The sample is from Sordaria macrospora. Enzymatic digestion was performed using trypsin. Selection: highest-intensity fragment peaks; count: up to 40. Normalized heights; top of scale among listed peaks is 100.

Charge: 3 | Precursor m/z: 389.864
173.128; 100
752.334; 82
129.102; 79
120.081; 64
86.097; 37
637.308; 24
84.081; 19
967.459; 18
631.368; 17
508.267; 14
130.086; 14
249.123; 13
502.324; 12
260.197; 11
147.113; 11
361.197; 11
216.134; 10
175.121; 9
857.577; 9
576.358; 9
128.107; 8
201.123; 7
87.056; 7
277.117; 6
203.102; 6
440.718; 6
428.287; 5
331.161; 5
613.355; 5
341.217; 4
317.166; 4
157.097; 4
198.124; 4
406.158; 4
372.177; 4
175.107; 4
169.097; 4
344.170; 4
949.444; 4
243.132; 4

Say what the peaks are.
y1 +R = 175.121; y2 +W = 361.197; y3 +F = 508.267; y4 +E = 637.308; y5 +D = 752.334; y6++ +K = 440.718; y7 +S = 967.459; b2 +SI = 201.123; y2-NH3 = 344.170; y7-H2O = 949.444; a2 = 173.128; SK-H2O internal = 198.124; SK internal = 216.134; EF-CO internal = 249.123; EF internal = 277.117; SKD internal = 331.161; immonium K-NH3 = 84.081; immonium L/I = 86.097; immonium F = 120.081

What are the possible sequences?
SISKDEFWR, 0.99

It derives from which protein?
Transcription initiation factor TFIID subunit 2 (SMACR_04947, A0A8S9A561), residues 637 to 645.

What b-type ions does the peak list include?
b2.